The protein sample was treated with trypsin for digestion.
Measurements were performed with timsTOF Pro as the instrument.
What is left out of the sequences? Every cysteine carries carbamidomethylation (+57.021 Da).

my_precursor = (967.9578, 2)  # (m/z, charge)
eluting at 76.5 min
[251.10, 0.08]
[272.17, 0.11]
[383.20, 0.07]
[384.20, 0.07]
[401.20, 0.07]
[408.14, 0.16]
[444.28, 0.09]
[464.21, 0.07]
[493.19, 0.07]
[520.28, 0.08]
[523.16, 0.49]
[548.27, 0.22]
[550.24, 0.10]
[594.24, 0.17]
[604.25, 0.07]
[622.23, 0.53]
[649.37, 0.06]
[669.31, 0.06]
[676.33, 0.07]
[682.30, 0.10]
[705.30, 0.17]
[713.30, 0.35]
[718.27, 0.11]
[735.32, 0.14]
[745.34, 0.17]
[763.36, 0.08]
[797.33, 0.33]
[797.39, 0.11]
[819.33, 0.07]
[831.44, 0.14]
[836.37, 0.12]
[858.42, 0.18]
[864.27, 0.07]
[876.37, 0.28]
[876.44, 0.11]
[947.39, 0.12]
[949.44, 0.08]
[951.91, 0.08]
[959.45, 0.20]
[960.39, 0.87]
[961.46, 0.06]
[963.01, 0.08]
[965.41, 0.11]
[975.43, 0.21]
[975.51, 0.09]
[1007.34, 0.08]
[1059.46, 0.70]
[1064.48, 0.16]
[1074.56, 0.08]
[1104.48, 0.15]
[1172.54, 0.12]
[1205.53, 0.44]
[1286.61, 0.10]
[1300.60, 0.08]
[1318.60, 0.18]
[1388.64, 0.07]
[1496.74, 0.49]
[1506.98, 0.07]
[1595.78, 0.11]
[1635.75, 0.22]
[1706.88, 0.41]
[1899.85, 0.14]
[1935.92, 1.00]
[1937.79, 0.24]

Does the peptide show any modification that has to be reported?
No reportable modification.

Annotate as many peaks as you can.
- y6, 682.30
- y7, 797.33
- y8, 960.39
- y9, 1059.46
- y10, 1172.54
- y11, 1300.60
- y14, 1635.75
- b4, 401.20
- b5, 548.27
- b7, 763.36
- b8, 876.44
- b9, 975.51
- y5-NH3, 550.24
- b7-H2O, 745.34
- a5, 520.28
- precursor-NH3++, 959.45
- TFSQ internal, 464.21
- VYDD internal, 493.19
- YDDE internal, 523.16

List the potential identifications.
1. GLETFSQLVYDDEYGAK, probability 99%